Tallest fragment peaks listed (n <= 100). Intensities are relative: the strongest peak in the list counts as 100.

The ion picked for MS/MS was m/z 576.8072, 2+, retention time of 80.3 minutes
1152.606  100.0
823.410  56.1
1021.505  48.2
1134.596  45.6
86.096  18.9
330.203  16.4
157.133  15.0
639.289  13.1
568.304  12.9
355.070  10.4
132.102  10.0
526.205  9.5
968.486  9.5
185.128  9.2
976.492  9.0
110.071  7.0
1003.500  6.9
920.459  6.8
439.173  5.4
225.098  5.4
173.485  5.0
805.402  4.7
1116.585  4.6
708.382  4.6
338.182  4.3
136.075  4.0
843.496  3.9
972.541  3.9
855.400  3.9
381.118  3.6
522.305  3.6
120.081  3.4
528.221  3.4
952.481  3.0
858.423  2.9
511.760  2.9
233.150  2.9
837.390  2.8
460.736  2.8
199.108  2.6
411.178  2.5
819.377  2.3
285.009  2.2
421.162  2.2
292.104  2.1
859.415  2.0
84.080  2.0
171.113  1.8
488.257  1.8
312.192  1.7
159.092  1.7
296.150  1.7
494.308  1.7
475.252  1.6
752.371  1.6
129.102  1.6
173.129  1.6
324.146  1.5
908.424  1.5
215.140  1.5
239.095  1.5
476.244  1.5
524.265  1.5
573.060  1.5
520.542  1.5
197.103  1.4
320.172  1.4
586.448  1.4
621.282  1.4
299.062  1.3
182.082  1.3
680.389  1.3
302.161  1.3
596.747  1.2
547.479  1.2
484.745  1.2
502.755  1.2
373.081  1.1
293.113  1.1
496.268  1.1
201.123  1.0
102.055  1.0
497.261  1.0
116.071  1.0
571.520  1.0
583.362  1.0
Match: ALLSHWDPTL (high, 99%)
Molecular formula: C54H81N13O15
Error: +2.0 ppm
Protein: Ubiquitin-conjugating enzyme E2 Z (UBE2Z, Q9H832)
Location: 78-87
Identified fragments: 132.102 [y1 +L] | 233.150 [y2 +T] | 330.203 [y3 +P] | 855.400 [y7] | 968.486 [y8 +L] | 484.745 [y8(2+)] | 185.128 [b2 +AL] | 522.305 [b5 +LSH] | 708.382 [b6 +W] | 823.410 [b7 +D] | 920.459 [b8 +P] | 460.736 [b8(2+)] | 1021.505 [b9 +T] | 215.140 [y2-H2O] | 312.192 [y3-H2O] | 837.390 [y7-H2O] | 805.402 [b7-H2O] | 1003.500 [b9-H2O] | 157.133 [a2] | 494.308 [a5] | 680.389 [a6] | 1152.606 [precursor] | 171.113 [internal PT-CO] | 173.129 [internal LS-CO] | 197.103 [internal SH-CO] | 199.108 [internal PT] | 201.123 [internal LS] | 225.098 [internal SH] | 296.150 [internal HW-CO] | 320.172 [internal LSH-H2O] | 324.146 [internal HW] | 338.182 [internal LSH] | 411.178 [internal SHW] | 439.173 [internal HWD] | 524.265 [internal LSHW] | 526.205 [internal SHWD] | 86.096 [imm L/I] | 110.071 [imm H] | 159.092 [imm W]

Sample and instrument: Sample: Homo sapiens. Conditions of this sample: run type: fraction series; strain: SK-N-MC expressing HLA-A*02:01; material: cells; health: Ewing sarcoma; treatment: untreated; extract: HLA class I peptides (bb7.2 immunoprecipitation); fraction: 10. A protease was not used on the sample before the peptides were measured. The mass spectrometer was Orbitrap Fusion.